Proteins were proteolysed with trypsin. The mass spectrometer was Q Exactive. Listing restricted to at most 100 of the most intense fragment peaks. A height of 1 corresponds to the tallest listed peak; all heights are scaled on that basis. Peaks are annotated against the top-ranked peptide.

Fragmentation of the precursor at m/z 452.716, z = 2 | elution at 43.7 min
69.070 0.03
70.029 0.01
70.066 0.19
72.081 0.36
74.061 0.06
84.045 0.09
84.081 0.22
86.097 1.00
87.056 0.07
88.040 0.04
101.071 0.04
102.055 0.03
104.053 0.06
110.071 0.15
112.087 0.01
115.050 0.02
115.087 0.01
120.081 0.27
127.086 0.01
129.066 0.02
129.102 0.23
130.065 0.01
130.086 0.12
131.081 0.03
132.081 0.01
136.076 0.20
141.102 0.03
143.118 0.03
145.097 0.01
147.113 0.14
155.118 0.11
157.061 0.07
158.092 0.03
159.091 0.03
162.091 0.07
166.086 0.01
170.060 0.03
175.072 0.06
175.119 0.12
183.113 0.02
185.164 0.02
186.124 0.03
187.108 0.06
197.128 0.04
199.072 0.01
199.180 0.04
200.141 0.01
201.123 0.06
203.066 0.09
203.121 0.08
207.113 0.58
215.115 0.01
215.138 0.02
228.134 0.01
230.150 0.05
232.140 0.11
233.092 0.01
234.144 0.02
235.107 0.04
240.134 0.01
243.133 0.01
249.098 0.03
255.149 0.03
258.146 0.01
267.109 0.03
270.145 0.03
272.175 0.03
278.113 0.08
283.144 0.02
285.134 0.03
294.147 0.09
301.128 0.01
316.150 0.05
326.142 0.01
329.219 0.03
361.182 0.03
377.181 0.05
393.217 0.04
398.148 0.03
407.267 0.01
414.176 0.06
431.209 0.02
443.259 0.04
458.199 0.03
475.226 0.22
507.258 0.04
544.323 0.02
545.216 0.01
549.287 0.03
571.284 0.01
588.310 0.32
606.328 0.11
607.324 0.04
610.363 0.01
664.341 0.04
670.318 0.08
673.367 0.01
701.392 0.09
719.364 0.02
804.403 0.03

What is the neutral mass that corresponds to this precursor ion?
Result 903.417 Da; calc: (m/z − 1.00728) × 2.

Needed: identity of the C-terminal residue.
Residue: lysine (K).

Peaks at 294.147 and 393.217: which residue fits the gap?
Observed 99.070, residue mass 99.068, matched to valine (V).

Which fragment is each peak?
147.113: y1 +K | 294.147: y2 +M(+15.99) | 393.217: y3 +V | 507.258: y4 +N | 670.318: y5 +Y | 235.107: b2 +SF | 129.102: y1-H2O | 130.086: y1-NH3 | 230.150: y2-CH4SO | 329.219: y3-CH4SO | 443.259: y4-CH4SO | 207.113: a2 | 377.181: internal YNV | 72.081: immonium V | 84.081: immonium K-NH3 | 87.056: immonium N | 104.053: immonium M | 120.081: immonium F | 136.076: immonium Y

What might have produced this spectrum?
SFYNVM(+15.99)K
Est. probability: 98%
Alternatives: -
Apparently also in the isolation window: VMEHFIK, 2+, precursor 452.24. Ions: 407.267: y3 | 544.323: y4 | 673.367: y5 | 804.403: y6